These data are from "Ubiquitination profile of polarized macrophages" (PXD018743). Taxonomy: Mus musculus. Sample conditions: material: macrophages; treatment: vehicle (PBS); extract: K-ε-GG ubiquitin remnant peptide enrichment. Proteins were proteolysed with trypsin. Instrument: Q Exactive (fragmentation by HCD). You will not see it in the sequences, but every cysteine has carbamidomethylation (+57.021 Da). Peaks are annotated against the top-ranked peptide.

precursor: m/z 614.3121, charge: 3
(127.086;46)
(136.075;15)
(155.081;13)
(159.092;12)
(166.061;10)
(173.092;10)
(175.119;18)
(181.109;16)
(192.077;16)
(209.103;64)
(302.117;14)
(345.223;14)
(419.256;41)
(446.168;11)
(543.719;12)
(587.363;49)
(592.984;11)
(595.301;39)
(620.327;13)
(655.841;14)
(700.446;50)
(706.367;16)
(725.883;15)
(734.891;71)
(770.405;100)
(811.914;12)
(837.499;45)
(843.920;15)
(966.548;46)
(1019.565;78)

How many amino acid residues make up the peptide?
The peptide is 16 residues long.

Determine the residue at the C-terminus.
That is arginine (R).

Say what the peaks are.
175.119 is y1 | 345.223 is y3 | 587.363 is y4 | 700.446 is y5 | 837.499 is y6 | 419.256 is y6^2 | 966.548 is y7 | 620.327 is y9^2 | 706.367 is y11^2 | 734.891 is y12^2 | 770.405 is y13^2 | 843.920 is y14^2 | 595.301 is y15^3 | 155.081 is b2 | 302.117 is b3 | 725.883 is y12-18^2 | 127.086 is a2 | 173.092 is int(TA) | 159.092 is imm W

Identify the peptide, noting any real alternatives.
GPM(+15.99)AGTASWEHIK(+114.04)AVR (prob. 90%)